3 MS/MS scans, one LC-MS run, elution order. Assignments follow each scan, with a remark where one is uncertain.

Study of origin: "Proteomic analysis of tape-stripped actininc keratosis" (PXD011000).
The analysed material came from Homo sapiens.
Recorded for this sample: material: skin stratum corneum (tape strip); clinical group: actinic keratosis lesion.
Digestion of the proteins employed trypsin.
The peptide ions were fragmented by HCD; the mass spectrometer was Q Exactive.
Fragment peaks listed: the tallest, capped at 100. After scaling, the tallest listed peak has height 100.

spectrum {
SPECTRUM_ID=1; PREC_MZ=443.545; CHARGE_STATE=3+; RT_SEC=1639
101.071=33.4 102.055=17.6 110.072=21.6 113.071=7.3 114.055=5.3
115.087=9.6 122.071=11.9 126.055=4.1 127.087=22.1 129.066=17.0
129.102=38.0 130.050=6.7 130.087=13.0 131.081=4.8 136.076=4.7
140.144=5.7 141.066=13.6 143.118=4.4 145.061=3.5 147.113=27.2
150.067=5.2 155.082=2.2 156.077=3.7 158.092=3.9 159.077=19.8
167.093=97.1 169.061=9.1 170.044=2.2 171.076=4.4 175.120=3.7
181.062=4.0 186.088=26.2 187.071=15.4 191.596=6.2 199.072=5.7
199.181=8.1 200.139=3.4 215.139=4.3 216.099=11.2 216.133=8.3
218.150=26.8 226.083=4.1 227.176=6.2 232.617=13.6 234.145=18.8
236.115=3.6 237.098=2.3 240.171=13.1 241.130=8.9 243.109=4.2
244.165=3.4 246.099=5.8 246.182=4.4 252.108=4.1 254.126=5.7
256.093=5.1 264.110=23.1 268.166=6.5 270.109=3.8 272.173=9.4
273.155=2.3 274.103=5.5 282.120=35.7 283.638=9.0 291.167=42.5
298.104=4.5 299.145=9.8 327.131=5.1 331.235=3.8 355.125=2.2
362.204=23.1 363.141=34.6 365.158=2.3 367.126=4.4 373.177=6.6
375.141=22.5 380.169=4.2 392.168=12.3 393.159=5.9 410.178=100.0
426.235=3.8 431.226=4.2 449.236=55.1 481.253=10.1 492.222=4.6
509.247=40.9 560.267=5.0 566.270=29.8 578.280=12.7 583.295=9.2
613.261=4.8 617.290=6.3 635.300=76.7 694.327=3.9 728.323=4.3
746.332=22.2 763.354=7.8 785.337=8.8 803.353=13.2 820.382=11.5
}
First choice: [Carbamidomethyl]-HSQVGQGESAGSK
How sure: possible, 55%
Also possible: H[Carbamidomethyl]SQVGQGESAGSK, unlikely, 20%
The fragments leave the site open.
Fragment ions, taking the likeliest candidate: {"Imm-Q": 101.071, "Imm-E": 102.055, "Imm-H": 110.072, "internal-AG": 129.066, "y1-H2O": 129.102, "y1-NH3": 130.087, "internal-SA-CO": 131.081, "internal-SA-H2O": 141.066, "internal-GS": 145.061, "y1": 147.113, "internal-GQ-CO": 158.092, "internal-SA": 159.077, "a1": 167.093, "internal-GE-H2O": 169.061, "internal-GQ": 186.088, "internal-GE": 187.071, "internal-SQ": 216.099, "y2-H2O": 216.133, "y2": 234.145, "internal-GQG": 243.109, "a2": 254.126, "internal-GES-H2O": 256.093, "b2-H2O": 264.110, "y3-H2O": 273.155, "internal-GES": 274.103, "b2": 282.120, "b5^2": 283.638, "y3": 291.167, "y4": 362.204, "y8-H2O^2": 373.177, "b3-H2O": 392.168, "b3": 410.178, "y5-H2O": 431.226, "y5": 449.236, "a4": 481.253, "b4-NH3": 492.222, "b4": 509.247, "y6-H2O": 560.267, "b5": 566.270, "y6": 578.280, "y7-H2O": 617.290, "y7": 635.300, "b6": 694.327, "y8-NH3": 746.332, "y8": 763.354, "y9-NH3": 803.353, "y9": 820.382}

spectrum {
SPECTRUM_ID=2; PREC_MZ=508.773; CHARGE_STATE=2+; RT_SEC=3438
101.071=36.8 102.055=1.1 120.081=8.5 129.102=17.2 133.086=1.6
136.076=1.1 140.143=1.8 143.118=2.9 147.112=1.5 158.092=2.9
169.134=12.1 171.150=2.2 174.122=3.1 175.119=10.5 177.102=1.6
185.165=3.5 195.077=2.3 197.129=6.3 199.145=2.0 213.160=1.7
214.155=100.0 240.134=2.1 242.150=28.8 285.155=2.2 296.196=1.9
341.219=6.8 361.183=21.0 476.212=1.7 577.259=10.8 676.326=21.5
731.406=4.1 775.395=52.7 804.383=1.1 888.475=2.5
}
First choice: [Carbamidomethyl]-AIVVTDGER
How sure: probable, 85%
Fragment ions: {"a1": 101.071, "Imm-E": 102.055, "y1-NH3": 158.092, "internal-VV-CO": 171.150, "y1": 175.119, "internal-IV-CO": 185.165, "internal-VV": 199.145, "internal-IV": 213.160, "a2": 214.155, "b2": 242.150, "b3": 341.219, "y3": 361.183, "y4": 476.212, "y5": 577.259, "y6": 676.326, "y7": 775.395, "y8": 888.475}

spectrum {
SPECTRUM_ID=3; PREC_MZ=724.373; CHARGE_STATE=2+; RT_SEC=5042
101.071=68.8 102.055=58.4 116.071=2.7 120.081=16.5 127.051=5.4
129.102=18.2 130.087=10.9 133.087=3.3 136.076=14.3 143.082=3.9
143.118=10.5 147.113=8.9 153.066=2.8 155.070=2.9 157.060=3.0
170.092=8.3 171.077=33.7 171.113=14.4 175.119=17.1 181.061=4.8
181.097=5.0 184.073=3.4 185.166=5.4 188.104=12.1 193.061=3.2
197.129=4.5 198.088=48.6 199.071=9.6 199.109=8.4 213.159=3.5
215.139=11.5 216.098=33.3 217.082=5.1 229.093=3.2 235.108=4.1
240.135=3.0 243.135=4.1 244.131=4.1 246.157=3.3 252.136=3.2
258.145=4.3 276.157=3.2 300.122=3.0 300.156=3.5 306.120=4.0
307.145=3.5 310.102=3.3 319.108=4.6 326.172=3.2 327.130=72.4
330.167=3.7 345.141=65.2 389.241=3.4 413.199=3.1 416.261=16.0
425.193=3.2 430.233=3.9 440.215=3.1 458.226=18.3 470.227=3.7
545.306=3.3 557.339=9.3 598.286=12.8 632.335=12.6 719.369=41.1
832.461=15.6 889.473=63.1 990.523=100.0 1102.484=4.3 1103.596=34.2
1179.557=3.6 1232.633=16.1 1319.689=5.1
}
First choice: [Carbamidomethyl]-ASEITGLSSEGLAR
How sure: probable, 90%
Fragment ions: {"a1": 101.071, "Imm-E": 102.055, "internal-GL-CO": 143.118, "internal-GL": 171.113, "y1": 175.119, "a2": 188.104, "internal-IT-H2O": 197.129, "b2-H2O": 198.088, "internal-SE-H2O": 199.071, "internal-IT": 215.139, "b2": 216.098, "internal-SE": 217.082, "internal-GLS-H2O": 240.135, "internal-EI": 243.135, "y2": 246.157, "internal-GLS": 258.145, "internal-EGL": 300.156, "b3-H2O": 327.130, "internal-SEI": 330.167, "b3": 345.141, "y4": 416.261, "a4": 430.233, "b4-H2O": 440.215, "b4": 458.226, "y5": 545.306, "b6-H2O": 598.286, "y6": 632.335, "y7": 719.369, "y8": 832.461, "y9": 889.473, "y10": 990.523, "y11": 1103.596, "y12": 1232.633, "y13": 1319.689}